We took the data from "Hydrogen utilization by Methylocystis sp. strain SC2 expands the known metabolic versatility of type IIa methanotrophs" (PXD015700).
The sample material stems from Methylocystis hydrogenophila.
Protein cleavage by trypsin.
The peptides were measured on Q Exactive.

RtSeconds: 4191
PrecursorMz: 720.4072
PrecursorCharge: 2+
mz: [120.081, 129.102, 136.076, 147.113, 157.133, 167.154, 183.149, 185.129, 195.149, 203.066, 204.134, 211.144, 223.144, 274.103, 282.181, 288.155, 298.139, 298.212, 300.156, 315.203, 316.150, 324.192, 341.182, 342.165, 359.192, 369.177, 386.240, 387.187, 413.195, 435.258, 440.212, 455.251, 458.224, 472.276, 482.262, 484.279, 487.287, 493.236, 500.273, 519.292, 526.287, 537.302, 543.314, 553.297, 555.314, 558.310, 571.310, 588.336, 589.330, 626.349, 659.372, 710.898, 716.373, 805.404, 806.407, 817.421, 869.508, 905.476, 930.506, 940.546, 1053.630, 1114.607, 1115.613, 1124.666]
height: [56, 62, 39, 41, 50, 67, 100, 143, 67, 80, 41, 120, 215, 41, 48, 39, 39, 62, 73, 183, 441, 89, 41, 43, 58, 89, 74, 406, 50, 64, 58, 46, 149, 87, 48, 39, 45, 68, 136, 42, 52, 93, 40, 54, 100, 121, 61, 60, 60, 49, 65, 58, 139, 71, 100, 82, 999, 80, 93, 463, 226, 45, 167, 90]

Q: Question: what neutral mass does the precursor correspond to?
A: 1438.800 Da, the result of (m/z minus 1.00728) times 2.

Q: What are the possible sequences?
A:
#1 SDLALAPLATTAPAK [confident, 99%]

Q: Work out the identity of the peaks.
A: y1 147.113, y3 315.203, y4 386.240, y5 487.287, y6 588.336, y7 659.372, y9 869.508, y9++ 435.258, y10 940.546, y11 1053.630, y12 1124.666, b2 203.066, b3 316.150, b4 387.187, b5 500.273, b6 571.310, y1-H2O 129.102, b3-H2O 298.139, b4-H2O 369.177, b5-H2O 482.262, b6-H2O 553.297, a3 288.155, a4 359.192, a5 472.276, a6 543.314, LA-CO internal 157.133, PL-CO internal 183.149, LA internal 185.129, PL internal 211.144, LAP internal 282.181, LAL internal 298.212, DLA internal 300.156, TAPA internal 341.182, PLATT internal 484.279, PLATTA internal 555.314

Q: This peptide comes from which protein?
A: DUF3526 domain-containing protein (EHO51_15515, A0A3G8M9Y6, Methylocystis rosea), residues 2 to 16.

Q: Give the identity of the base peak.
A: The signal at m/z 869.508 corresponds to y9, namely the last 9 residues (PLATTAPAK), charge 1+.